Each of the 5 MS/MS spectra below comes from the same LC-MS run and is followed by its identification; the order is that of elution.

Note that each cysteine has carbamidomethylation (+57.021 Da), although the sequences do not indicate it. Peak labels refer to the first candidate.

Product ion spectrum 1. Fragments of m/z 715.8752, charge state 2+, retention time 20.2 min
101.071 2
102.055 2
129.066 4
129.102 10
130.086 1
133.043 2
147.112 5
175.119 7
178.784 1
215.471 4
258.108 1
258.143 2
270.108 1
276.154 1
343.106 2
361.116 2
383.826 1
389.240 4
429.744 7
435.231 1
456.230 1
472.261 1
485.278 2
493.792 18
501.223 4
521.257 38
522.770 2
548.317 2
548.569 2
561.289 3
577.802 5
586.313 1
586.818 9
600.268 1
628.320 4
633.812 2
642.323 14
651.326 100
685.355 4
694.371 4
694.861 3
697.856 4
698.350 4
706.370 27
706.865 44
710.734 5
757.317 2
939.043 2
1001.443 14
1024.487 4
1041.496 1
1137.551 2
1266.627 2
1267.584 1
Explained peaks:
147.112 → y1
276.154 → y2
389.240 → y3
561.289 → y5
493.792 → y8++
586.818 → y10++
129.066 → b2
258.108 → b3
600.268 → b6
435.231 → b8++
1041.496 → b10
521.257 → b10++
577.802 → b11++
642.323 → b12++
129.102 → y1-H2O
130.086 → y1-NH3
258.143 → y2-H2O
485.278 → y8-NH3++
1024.487 → b10-NH3
1137.551 → b11-NH3
1266.627 → b12-NH3
633.812 → b12-NH3++
101.071 → a2
706.370 → precursor-H2O++
706.865 → precursor-NH3++
102.055 → imm E
Candidate peptides:
1. GAEADRIRGDLEK selected as M+1: 0.99
Modifications: none
Calculated mass: 1428.7321 Da

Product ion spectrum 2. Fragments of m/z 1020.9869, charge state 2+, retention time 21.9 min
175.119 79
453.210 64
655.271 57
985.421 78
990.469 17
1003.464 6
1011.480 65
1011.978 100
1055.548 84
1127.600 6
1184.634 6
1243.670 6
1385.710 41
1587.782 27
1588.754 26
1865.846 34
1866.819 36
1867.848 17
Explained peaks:
175.119 → y1
453.210 → y3
655.271 → y5
985.421 → y8
1055.548 → b9
1385.710 → b12
1587.782 → b14
1865.846 → b16
1011.480 → precursor-H2O++
1011.978 → precursor-NH3++
Candidate peptides:
1. VSQIRNEIDKSDSDYDR selected as M+1: 0.90
Modifications: none
Calculated mass: 2038.9556 Da

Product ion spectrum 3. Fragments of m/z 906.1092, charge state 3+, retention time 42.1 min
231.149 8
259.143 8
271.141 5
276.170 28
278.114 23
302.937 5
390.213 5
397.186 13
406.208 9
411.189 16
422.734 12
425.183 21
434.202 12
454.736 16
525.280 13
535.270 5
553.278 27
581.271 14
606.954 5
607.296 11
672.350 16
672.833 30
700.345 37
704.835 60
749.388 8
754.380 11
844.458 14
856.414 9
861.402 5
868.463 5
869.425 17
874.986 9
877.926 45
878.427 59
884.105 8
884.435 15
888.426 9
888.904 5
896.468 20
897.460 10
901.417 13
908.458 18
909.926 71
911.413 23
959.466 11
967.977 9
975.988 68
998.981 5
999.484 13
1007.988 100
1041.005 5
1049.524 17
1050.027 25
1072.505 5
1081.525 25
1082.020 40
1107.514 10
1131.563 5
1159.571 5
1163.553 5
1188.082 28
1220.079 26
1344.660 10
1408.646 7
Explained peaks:
908.458 → y7
454.736 → y7++
1408.646 → y11
704.835 → y11++
861.402 → y14++
909.926 → y15++
959.466 → y16++
1007.988 → y17++
1081.525 → y18++
856.414 → y22+++
276.170 → b2
390.213 → b4
553.278 → b5
700.345 → b6
896.468 → b8
1220.079 → b21++
422.734 → y7-CH4SO++
1107.514 → y9-NH3
1344.660 → y11-CH4SO
672.833 → y11-CH4SO++
877.926 → y15-CH4SO++
901.417 → y15-NH3++
975.988 → y17-CH4SO++
998.981 → y17-H2O++
999.484 → y17-NH3++
1049.524 → y18-CH4SO++
1072.505 → y18-H2O++
259.143 → b2-NH3
535.270 → b5-H2O
525.280 → a5
672.350 → a6
884.105 → precursor-CH4SO+++
278.114 → internal GGY
406.208 → internal KGGY
411.189 → internal PPTD
425.183 → internal GGYF
878.427 → y15-CH4SO++ isotope
884.435 → precursor-CH4SO+++ isotope
1050.027 → y18-CH4SO++ isotope
1082.020 → y18++ isotope
Candidate peptides:
1. FKGGYFPVPPTDHFTDLRSEM[Oxidation]TR selected as M+2: 0.99
Modifications: oxidation on M21
Calculated mass: 2713.2959 Da

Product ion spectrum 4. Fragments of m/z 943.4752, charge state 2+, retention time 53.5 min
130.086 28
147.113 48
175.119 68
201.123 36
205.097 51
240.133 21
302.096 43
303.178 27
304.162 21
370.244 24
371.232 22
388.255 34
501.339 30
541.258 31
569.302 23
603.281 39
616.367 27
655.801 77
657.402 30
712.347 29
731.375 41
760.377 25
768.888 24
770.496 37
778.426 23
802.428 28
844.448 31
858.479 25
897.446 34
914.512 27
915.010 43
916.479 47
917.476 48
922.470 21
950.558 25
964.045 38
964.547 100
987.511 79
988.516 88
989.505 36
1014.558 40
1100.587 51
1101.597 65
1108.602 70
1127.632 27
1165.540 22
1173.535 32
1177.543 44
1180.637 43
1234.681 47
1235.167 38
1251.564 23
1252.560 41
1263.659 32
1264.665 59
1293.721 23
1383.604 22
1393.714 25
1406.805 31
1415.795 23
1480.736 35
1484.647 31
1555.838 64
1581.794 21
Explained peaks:
147.113 → y1
388.255 → y3
501.339 → y4
616.367 → y5
802.428 → y7
916.479 → y8
987.511 → y9
1100.587 → y10
1263.659 → y11
205.097 → b2
304.162 → b3
897.446 → b8
1383.604 → b13
130.086 → y1-NH3
370.244 → y3-H2O
371.232 → y3-NH3
731.375 → y13-H2O++
603.281 → b6-H2O
1251.564 → b12-NH3
302.096 → internal ADD
917.476 → y8 isotope
988.516 → y9 isotope
1101.597 → y10 isotope
1252.560 → b12-NH3 isotope
1264.665 → y11 isotope
Candidate peptides:
1. FGVTSEYLANADDIQIK selected as M+2: 0.99
Modifications: none
Calculated mass: 1882.9313 Da

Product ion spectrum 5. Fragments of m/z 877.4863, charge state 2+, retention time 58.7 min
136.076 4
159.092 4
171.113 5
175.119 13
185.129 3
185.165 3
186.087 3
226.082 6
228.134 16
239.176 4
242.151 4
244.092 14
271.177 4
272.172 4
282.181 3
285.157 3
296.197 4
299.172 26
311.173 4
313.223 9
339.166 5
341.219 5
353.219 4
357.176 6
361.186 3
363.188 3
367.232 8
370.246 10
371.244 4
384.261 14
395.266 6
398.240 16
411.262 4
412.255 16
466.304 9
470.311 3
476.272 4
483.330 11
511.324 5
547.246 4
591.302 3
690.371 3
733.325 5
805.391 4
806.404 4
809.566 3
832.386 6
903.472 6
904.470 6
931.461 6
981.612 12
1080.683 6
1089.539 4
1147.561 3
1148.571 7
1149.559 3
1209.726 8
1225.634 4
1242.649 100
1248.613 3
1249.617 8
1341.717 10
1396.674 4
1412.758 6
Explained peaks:
175.119 → y1
361.186 → y3
547.246 → y5
733.325 → y6
832.386 → y7
931.461 → y8
1242.649 → y11
1341.717 → y12
1412.758 → y13
171.113 → b2
228.134 → b3
341.219 → b4
412.255 → b5
511.324 → b6
1225.634 → y11-NH3
313.223 → a4
384.261 → a5
483.330 → a6
185.129 → internal LA
242.151 → internal GLA
299.172 → internal GGLA
411.262 → internal VPTL
159.092 → imm W
Candidate peptides:
1. LGGLAVPTLVVWGEADR selected as M+1: 0.99
Modifications: none
Calculated mass: 1751.9570 Da

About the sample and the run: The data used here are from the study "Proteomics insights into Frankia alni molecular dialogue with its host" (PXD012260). Sample from Frankia alni ACN14a. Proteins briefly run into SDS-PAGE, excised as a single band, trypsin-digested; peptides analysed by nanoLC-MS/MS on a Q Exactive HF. Recorded for this sample: strain: ACN14a. Digestion enzyme: trypsin.